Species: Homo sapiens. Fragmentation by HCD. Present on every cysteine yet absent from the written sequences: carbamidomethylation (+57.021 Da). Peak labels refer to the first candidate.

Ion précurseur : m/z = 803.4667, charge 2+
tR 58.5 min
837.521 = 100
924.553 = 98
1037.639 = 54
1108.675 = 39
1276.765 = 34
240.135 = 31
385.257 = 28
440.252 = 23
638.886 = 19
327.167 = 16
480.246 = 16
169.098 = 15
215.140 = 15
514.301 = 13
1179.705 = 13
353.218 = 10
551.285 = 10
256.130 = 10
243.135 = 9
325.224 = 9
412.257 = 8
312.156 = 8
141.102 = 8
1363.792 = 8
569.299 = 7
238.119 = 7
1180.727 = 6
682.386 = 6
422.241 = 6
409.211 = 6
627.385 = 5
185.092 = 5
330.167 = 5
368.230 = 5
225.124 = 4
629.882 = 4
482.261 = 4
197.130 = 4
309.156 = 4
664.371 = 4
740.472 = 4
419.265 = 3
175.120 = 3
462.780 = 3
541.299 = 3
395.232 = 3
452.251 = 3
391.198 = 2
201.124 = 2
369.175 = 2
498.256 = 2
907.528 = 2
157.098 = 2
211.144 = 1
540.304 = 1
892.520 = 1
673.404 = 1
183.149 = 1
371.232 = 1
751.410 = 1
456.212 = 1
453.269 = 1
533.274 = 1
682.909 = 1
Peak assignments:
int(PA-CO) 141.102
int(SP-CO) 157.098
int(PA) 169.098
y1 175.120
int(PL-CO) 183.149
int(SP) 185.092
int(LS) 201.124
int(PL) 211.144
a2 215.140
b2-H2O 225.124
int(SPA-H2O) 238.119
int(PAA) 240.135
b2 243.135
int(SPA) 256.130
b3-H2O 312.156
int(SPAA) 327.167
b3 330.167
int(PAAL) 353.218
y3-NH3 368.230
y3 385.257
b4-H2O 409.211
y7++ 419.265
int(PAALS) 440.252
int(PLLE) 453.269
y8++ 462.780
b5-H2O 480.246
b5 498.256
y4 514.301
a6 541.299
b6-H2O 551.285
b6 569.299
y5 627.385
y12-H2O++ 629.882
y12++ 638.886
b7-H2O 664.371
y13-H2O++ 673.404
b7 682.386
y6 740.472
y7 837.521
y8-NH3 907.528
y8 924.553
y9 1037.639
y10 1108.675
y11 1179.705
y12 1276.765
y13 1363.792
Ranking:
1) ELSPAALSPLLEPIR: 99%
PTMs: none | Elemental formula: C73H124N18O22 | Protein: Rho guanine nucleotide exchange factor 35 (ARHGEF35, A5YM69) | Position in protein: 443-457 | Species: Homo sapiens